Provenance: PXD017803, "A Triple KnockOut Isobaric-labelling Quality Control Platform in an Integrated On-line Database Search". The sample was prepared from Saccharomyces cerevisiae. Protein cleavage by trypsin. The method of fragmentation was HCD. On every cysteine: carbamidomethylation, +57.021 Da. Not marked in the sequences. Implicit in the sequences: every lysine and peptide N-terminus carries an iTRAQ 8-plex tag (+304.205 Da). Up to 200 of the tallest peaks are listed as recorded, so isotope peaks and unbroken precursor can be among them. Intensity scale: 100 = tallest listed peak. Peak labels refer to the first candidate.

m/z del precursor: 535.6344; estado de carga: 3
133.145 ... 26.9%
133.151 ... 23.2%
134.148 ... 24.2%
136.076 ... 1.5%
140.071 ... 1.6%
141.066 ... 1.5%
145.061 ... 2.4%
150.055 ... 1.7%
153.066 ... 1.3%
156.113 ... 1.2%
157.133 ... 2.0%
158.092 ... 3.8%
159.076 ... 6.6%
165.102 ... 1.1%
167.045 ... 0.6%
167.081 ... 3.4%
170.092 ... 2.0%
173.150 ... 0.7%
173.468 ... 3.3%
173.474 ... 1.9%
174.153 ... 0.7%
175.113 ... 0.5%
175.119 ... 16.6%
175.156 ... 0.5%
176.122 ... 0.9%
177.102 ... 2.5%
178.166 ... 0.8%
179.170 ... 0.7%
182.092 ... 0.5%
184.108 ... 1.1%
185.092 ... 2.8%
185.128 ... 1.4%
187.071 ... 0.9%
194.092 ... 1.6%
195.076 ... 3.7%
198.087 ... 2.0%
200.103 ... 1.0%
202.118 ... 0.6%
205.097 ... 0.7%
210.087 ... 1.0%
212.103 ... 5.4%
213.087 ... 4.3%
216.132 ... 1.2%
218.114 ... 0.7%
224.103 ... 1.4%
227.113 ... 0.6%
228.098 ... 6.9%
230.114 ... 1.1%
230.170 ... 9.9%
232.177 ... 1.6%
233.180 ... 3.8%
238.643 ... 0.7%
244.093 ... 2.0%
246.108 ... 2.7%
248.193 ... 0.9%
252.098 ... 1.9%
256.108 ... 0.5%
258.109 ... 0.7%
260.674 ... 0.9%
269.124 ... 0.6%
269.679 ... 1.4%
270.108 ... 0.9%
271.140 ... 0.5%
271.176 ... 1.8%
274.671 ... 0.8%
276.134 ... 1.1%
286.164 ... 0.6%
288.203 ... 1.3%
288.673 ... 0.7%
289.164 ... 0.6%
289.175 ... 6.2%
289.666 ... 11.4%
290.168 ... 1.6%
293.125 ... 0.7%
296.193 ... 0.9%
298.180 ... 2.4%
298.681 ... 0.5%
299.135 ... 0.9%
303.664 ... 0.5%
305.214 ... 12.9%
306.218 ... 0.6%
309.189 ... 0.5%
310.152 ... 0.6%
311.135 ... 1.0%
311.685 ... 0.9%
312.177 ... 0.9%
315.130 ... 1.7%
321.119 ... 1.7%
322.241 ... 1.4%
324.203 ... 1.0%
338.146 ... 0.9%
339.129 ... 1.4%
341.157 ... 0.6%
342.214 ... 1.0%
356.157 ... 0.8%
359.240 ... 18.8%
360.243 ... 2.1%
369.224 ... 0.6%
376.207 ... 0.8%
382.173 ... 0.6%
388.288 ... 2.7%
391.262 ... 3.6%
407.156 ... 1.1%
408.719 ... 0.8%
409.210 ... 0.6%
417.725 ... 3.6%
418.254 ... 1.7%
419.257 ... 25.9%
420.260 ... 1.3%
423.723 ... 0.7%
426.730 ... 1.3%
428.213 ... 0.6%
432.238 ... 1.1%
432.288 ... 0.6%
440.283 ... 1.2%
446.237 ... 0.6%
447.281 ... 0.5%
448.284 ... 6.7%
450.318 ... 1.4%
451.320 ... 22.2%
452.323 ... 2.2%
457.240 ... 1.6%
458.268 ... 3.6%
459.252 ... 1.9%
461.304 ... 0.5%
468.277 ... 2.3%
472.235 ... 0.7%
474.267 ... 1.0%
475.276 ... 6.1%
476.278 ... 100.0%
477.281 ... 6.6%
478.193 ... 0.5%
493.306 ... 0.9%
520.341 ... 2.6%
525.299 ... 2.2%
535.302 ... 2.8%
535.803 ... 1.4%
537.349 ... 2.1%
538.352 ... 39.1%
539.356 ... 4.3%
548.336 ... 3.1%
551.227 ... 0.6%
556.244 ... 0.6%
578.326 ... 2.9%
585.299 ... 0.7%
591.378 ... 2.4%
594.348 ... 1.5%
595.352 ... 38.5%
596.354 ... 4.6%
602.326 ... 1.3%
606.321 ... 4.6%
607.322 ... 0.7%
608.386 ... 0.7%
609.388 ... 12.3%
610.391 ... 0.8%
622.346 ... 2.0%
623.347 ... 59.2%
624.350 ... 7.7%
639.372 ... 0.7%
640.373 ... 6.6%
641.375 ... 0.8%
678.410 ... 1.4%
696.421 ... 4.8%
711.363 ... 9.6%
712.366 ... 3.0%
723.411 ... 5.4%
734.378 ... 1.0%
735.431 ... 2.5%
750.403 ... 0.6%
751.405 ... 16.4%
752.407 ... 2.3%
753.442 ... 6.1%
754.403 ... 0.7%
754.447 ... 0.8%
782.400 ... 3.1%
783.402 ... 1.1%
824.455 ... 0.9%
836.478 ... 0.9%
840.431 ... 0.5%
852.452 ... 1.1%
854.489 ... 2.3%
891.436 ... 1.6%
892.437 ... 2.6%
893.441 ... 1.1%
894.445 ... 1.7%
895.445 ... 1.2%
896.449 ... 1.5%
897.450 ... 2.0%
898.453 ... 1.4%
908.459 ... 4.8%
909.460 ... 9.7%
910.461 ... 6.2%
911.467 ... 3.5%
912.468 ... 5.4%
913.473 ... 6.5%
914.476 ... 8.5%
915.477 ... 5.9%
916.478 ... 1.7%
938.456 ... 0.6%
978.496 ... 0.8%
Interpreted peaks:
- 451.320: y1
- 538.352: y2
- 269.679: y2^2+
- 609.388: y3
- 696.421: y4
- 753.442: y5
- 854.489: y6
- 419.257: b1
- 476.278: b2
- 623.347: b3
- 751.405: b4
- 852.452: b5
- 520.341: y2-18
- 260.674: y2-18^2+
- 591.378: y3-18
- 296.193: y3-18^2+
- 678.410: y4-18
- 735.431: y5-18
- 836.478: y6-18
- 458.268: b2-18
- 459.252: b2-17
- 606.321: b3-17
- 734.378: b4-17
- 978.496: b7-18
- 391.262: a1
- 448.284: a2
- 595.352: a3
- 723.411: a4
- 824.455: a5
- 141.066: int TG-18
- 145.061: int GS
- 159.076: int TG
- 177.102: int GF-28
- 202.118: int QT-28
- 205.097: int GF
- 212.103: int QT-18
- 228.098: int TGS-18
- 230.114: int QT
- 246.108: int TGS
- 276.134: int FQ
- 305.214: cleaved tag
- 306.218: cleaved tag iso1
- 420.260: b1 iso1
- 452.323: y1 iso1
- 477.281: b2 iso1
- 539.356: y2 iso1
- 596.354: a3 iso1
- 607.322: b3-17 iso1
- 610.391: y3 iso1
- 624.350: b3 iso1
- 752.407: b4 iso1
- 754.447: y5 iso1
Potential peptides:
1. NGFQTGSASK (99%)
Chemical formula: C55[13C]14H113N19[15N]2O22; Calculated mass: 1603.8779 Da; Backbone bonds with an ion: 9 of 9; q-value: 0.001; Measured neutral mass: 1603.881 Da
Likely also present: YGADALR (2+), giving y1 175.119, y2 288.203, y3 359.240, y4 474.267, b2 525.299, y6 602.326, b4 711.363, b5 782.400